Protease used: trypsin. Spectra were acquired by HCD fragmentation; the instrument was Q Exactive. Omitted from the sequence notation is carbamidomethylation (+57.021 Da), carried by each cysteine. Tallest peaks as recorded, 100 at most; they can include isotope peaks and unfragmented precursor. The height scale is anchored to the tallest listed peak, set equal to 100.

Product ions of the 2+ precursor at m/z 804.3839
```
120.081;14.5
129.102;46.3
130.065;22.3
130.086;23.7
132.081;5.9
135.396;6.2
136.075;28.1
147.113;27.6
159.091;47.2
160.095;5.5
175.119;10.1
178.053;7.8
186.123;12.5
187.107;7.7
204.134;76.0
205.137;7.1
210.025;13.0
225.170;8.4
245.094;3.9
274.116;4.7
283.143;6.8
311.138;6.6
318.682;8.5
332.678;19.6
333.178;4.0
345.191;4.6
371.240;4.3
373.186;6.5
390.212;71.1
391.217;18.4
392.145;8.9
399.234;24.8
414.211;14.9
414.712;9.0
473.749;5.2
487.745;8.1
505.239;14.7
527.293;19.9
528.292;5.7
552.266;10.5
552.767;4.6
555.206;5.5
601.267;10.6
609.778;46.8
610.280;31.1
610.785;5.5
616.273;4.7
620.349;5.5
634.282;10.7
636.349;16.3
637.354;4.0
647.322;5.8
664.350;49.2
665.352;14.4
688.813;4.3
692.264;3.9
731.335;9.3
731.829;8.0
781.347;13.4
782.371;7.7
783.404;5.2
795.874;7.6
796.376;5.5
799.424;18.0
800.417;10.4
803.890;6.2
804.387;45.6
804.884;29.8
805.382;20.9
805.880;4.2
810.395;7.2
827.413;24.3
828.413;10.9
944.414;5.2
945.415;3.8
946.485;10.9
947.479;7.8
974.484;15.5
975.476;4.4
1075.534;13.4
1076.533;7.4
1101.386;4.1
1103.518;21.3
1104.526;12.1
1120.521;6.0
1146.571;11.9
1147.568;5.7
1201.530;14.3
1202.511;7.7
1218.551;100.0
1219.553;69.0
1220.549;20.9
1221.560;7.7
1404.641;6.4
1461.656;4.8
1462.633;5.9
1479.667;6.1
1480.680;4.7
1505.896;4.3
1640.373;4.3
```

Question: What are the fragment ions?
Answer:
120.081 → imm F
129.102 → y1-H2O
130.086 → y1-NH3
136.075 → imm Y
147.113 → y1
159.091 → imm W
160.095 → imm W 13C
186.123 → y2-H2O
187.107 → y2-NH3
204.134 → y2
205.137 → y2 13C
283.143 → int YF-CO
311.138 → int YF
371.240 → a3
373.186 → y3-NH3
390.212 → y3
391.217 → y3 13C
392.145 → int FED
399.234 → b3
414.211 → b6++
414.712 → b6++ 13C
487.745 → b7++
505.239 → y4
527.293 → b4
528.292 → b4 13C
552.266 → b8++
552.767 → b8++ 13C
555.206 → int YFED
601.267 → b9-NH3++
609.778 → b9++
610.280 → b9++ 13C
610.785 → b9++ 13C2
616.273 → y5-H2O
634.282 → y5
647.322 → b5-NH3
664.350 → b5
665.352 → b5 13C
731.335 → b11++
781.347 → y6
795.874 → prec-NH3++
796.376 → prec-NH3++ 13C
799.424 → a6
804.387 → prec++
804.884 → prec++ 13C
805.382 → prec++ 13C2
805.880 → prec++ 13C3
810.395 → b6-NH3
827.413 → b6
828.413 → b6 13C
944.414 → y7
945.415 → y7 13C
946.485 → a7
974.484 → b7
1075.534 → a8
1076.533 → a8 13C
1103.518 → b8
1104.526 → b8 13C
1201.530 → b9-NH3
1218.551 → b9
1219.553 → b9 13C
1220.549 → b9 13C2
1221.560 → b9 13C3
1404.641 → b10
1461.656 → b11

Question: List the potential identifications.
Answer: RIEQHYFEDWGK
Match probability: 99%

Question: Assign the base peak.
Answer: The ion observed at m/z 1218.551 is b9. It represents the first 9 residues (RIEQHYFED), charge 1+.

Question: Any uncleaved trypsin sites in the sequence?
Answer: Missed cleavages: 1; C-terminal to R1.

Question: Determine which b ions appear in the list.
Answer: b3, b4, b5, b6, b7, b8, b9, b10 and b11.